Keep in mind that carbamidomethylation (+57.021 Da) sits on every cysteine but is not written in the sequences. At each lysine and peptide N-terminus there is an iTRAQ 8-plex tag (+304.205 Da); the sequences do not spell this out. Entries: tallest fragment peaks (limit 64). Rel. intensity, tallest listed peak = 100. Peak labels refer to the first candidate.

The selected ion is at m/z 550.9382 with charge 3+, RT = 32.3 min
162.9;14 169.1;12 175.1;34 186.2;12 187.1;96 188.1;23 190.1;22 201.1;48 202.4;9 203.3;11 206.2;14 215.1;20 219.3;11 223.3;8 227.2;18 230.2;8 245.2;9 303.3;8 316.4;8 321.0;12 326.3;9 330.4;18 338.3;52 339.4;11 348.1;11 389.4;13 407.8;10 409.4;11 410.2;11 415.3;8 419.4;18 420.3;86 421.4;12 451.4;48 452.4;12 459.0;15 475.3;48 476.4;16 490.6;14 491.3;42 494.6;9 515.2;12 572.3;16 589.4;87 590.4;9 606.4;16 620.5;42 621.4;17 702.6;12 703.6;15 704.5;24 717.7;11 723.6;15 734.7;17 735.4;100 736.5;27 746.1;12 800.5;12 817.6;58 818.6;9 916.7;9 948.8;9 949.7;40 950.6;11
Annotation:
175.1  y1 +R
338.3  y2 +Y
475.3  y3 +H
589.4  y4 +N
702.6  y5 +L
817.6  y6 +D
409.4  y6++
916.7  y7 +V
459.0  y7++
420.3  b1 +D
491.3  b2 +A
620.5  b3 +E
735.4  b4 +D
949.7  b6 +VD
421.4  b1 isotope
476.4  y3 isotope
590.4  y4 isotope
621.4  b3 isotope
736.5  b4 isotope
818.6  y6 isotope
950.6  b6 isotope
Possible peptides:
  DAEDVDLNHYR (prob. 99%)
Calculated monoisotopic mass: 1649.7952 Da; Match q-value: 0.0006; Neutral mass: 1649.793 Da; Order not fixed by the main ion series: none

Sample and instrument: Source species: Rattus rattus. Conditions of this sample: material: INS-1E insulinoma cells; strain: INS-1E. Proteins were digested with trypsin. Tandem mass spectra were obtained on LTQ Orbitrap Velos by means of CID fragmentation. Fragment m/z values are accurate only to about 0.5.